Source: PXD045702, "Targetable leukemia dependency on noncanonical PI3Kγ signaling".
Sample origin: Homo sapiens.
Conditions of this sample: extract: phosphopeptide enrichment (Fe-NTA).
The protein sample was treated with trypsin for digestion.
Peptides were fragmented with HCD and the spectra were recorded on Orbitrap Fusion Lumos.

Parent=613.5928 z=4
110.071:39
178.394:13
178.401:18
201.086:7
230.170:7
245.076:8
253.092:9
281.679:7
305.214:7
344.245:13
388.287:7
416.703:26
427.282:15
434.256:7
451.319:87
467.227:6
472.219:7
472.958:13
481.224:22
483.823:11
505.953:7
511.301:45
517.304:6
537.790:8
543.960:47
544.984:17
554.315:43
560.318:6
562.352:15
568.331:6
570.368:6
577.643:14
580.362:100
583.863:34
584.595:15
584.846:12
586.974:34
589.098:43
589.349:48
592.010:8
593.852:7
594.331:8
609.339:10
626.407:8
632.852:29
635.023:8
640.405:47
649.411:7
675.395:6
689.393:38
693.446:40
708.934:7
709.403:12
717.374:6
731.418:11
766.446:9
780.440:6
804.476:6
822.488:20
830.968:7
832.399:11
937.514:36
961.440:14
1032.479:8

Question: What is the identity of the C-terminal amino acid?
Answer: K, that is, lysine.

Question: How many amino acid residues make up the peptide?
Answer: It contains 15 residues.

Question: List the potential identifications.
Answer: [TMTpro]-LLRPS[Phospho]LAELHDELEK[TMTpro]
Estimated probability: 99%

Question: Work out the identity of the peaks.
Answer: [(580.362, "y2"), (451.319, "y1"), (589.349, "precursor-H3PO4++++ iso1"), (640.405, "b9-H3PO4++"), (543.960, "b11+++"), (589.098, "precursor-H3PO4++++"), (693.446, "y3"), (110.071, "imm(H)"), (689.393, "b9++"), (937.514, "y5"), (583.863, "b8-H3PO4++"), (586.974, "b12+++"), (632.852, "b8++"), (822.488, "y4"), (562.352, "y2-H2O"), (427.282, "b5-H3PO4++"), (344.245, "b3++"), (483.823, "b6-H3PO4++"), (609.339, "precursor-NH3++++"), (253.092, "int HD"), (766.446, "b11-H3PO4++"), (245.076, "int DE"), (594.331, "y7++"), (537.790, "y6++"), (201.086, "int AE"), (830.968, "b12-H3PO4++"), (708.934, "b10-H3PO4++"), (281.679, "y2-H2O++"), (305.214, "whole tag"), (568.331, "b7++"), (804.476, "y4-H2O")]

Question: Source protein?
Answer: Solute carrier family 12 member 2 (SLC12A2, P55011), residues 238 to 252.

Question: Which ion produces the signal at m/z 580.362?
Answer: The ion observed at m/z 580.362 is y2. It represents the last 2 residues (EK), charge 1+.

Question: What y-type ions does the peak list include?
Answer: y1, y2, y3, y4, y5, y6 and y7.

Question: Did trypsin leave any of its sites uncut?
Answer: Zero.